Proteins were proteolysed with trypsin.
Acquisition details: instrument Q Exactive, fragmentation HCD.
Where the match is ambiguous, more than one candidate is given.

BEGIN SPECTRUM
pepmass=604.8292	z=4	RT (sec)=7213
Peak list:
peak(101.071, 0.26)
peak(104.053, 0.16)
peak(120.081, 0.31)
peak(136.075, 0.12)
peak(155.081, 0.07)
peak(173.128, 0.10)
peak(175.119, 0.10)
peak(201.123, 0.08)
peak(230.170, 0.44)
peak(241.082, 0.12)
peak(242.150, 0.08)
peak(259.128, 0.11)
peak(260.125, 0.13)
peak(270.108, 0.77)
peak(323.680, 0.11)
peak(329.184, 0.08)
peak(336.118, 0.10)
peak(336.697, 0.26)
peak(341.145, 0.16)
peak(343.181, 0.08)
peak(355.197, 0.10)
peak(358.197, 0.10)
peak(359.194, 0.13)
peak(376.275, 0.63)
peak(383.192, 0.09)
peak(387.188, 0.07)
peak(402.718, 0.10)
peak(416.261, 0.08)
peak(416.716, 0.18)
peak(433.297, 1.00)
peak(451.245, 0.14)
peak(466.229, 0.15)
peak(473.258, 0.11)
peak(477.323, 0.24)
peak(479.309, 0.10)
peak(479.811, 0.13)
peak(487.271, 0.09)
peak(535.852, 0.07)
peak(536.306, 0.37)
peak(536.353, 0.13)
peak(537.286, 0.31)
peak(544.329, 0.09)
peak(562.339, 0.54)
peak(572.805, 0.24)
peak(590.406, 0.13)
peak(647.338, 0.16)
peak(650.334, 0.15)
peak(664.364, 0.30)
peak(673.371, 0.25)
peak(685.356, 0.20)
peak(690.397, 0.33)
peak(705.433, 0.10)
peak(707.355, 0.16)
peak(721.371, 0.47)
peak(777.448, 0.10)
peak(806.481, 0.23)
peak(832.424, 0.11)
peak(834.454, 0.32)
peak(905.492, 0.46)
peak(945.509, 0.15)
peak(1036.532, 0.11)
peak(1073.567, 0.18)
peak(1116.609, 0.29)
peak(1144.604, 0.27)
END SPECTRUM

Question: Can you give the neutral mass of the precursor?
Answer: 2415.288 Da, the result of (m/z minus 1.00728) times 4.

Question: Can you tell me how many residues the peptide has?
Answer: The peptide is 19 residues long.

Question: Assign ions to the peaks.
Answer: 376.275 is y(1) +K(tmt), 433.297 is y(2) +G, 562.339 is y(3) +E, 690.397 is y(4) +Q, 451.245 is b(3) +FFR, 685.356 is b(5) +PH, 343.181 is b(5)++, 832.424 is b(6) +F, 416.716 is b(6)++, 945.509 is b(7) +L, 473.258 is b(7)++, 1073.567 is b(8) +Q, 537.286 is b(8)++, 1144.604 is b(9) +A, 572.805 is b(9)++, 707.355 is b(12)++ +PGD, 544.329 is y(3)-H2O, 673.371 is y(4)-NH3, 336.697 is y(4)-H2O++, 1116.609 is a(9), 155.081 is internal PG, 173.128 is internal TV-CO, 201.123 is internal TV, 242.150 is internal LQ, 270.108 is internal PGD, 329.184 is internal TVQ, 341.145 is internal APGD, 383.192 is internal PGDL, 387.188 is internal GDLT, 101.071 is immonium Q, 120.081 is immonium F, 230.170 is cleaved tag

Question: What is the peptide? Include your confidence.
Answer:
1) FFRPHFLQAPGDLTVQEGK(tmt): very strong

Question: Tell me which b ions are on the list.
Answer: b3, b5, b6, b7, b8, b9 and b12.

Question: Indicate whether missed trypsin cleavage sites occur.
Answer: Missed sites: 0.

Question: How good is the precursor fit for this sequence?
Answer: Calc. m/z 604.8298, error -1.0 ppm.